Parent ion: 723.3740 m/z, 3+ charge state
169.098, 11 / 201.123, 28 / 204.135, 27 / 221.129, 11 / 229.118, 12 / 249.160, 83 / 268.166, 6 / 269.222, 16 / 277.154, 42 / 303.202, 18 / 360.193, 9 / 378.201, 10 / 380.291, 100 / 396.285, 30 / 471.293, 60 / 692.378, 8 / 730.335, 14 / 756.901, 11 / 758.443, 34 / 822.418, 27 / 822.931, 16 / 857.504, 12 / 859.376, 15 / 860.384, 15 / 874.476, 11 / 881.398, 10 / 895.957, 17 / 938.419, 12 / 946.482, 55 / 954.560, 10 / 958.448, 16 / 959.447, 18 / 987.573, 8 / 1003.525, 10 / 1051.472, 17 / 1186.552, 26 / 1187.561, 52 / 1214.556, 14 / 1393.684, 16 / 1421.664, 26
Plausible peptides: {"YLTFMEERGSPVSSLPAVGK": 0.99}
Mods: none | Chemical formula: C97H154N24O30S | Explained intensity: 54% | Cleavages seen: 11 of 19 | Protein: AT-rich interactive domain-containing protein 1B (ARID1B, Q8NFD5) | Location: 1146-1165 | Taxon: Homo sapiens | Observed mass: 2167.100 Da | Residues whose order the peaks leave open: Y1-L2, E7-S10, S13-L15, P16-A17, G19-K20
Assigned peaks: {"249.160": "a2+", "471.293": "y5+", "946.482": "y18++", "277.154": "b2+", "758.443": "y8+", "201.123": "SL internal", "204.135": "y2+", "822.418": "y16++", "1186.552": "a10+", "303.202": "y3+", "895.957": "y17++", "1214.556": "b10+", "857.504": "y9+", "169.098": "PA internal", "756.901": "y15++", "954.560": "y10+", "378.201": "b3+", "360.193": "b3-H2O+", "692.378": "y14++", "268.166": "PAV internal"}

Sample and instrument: This one is from Homo sapiens. Recorded for this sample: strain: U2OS; treatment: untreated; time: 0 h; extract: His10-SUMO-2 conjugate purification (denaturing). enzyme=trypsin. The experiment used HCD for fragmentation.